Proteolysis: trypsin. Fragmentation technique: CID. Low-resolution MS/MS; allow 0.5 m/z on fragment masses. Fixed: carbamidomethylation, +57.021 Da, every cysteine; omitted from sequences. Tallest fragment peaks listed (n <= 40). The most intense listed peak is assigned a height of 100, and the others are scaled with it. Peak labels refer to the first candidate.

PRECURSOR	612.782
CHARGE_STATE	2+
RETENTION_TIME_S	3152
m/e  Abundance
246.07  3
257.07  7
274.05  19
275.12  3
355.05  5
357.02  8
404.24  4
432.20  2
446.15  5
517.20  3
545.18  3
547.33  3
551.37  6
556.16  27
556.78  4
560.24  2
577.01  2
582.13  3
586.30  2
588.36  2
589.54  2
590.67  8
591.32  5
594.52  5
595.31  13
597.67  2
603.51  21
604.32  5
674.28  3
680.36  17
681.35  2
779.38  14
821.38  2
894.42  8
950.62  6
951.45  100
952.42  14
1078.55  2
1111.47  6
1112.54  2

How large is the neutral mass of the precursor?
A neutral mass of 1223.549 Da follows from (m/z − 1.00728) × 2.

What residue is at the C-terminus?
Residue: lysine (K).

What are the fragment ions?
| m/z | ion |
|---|---|
| 404.24 | y4 |
| 551.37 | y5 |
| 680.36 | y6 |
| 779.38 | y7 |
| 894.42 | y8 |
| 951.45 | y9 |
| 1111.47 | y10 |
| 556.16 | y10++ |
| 274.05 | b2 |
| 446.15 | b4 |
| 545.18 | b5 |
| 674.28 | b6 |
| 821.38 | b7 |
| 1078.55 | b10 |
| 246.07 | a2 |
| 517.20 | a5 |
| 603.51 | prec-H2O++ |
| 681.35 | y6 isotope |
| 952.42 | y9 isotope |
| 1112.54 | y10 isotope |

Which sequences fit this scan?
- LCGDVEFEGAK (confidence 0.99)

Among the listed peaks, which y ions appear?
y4, y5, y6, y7, y8, y9 and y10.

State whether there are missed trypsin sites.
Zero.

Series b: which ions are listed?
b2, b4, b5, b6, b7 and b10.